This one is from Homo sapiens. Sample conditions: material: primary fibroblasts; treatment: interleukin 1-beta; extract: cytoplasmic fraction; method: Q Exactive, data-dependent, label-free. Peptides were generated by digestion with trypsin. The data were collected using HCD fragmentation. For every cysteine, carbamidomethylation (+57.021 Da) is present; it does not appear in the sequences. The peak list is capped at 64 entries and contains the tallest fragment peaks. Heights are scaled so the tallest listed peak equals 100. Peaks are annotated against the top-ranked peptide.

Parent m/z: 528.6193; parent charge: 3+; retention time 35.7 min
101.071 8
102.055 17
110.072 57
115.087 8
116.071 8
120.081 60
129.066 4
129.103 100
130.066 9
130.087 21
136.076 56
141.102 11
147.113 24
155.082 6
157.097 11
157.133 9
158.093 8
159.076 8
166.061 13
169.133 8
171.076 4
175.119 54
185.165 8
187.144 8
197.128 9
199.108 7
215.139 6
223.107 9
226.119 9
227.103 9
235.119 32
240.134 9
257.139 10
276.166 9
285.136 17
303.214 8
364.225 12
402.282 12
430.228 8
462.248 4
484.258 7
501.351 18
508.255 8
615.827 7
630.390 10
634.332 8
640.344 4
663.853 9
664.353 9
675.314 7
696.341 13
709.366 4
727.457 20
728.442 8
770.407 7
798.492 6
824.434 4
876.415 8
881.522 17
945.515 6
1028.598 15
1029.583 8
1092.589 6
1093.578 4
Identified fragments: immonium E = 102.055, immonium H = 110.072, immonium F = 120.081, a2 = 129.103, b2 = 157.097, y1-NH3 = 158.093, int. GT = 159.076, y1 = 175.119, int. TP = 199.108, int. PE = 227.103, int. PH = 235.119, b3-H2O = 240.134, int. HF-CO = 257.139, int. HF = 285.136, y2 = 303.214, y6++ = 364.225, y3 = 402.282, y4 = 501.351, y5 = 630.390, y11++ = 663.853, y11++ M+1 = 664.353, y6 = 727.457, y7 = 798.492, y8-CH4SO = 881.522, y8 = 945.515, y9 = 1092.589
ID: VGTPHFM(ox)APEVVKR
Est. probability: 0.99
Matched intensity: 59%
Cleavages seen: 11 of 13
Protein match: Peripheral plasma membrane protein CASK (CASK, O14936)
Position in protein: 180-193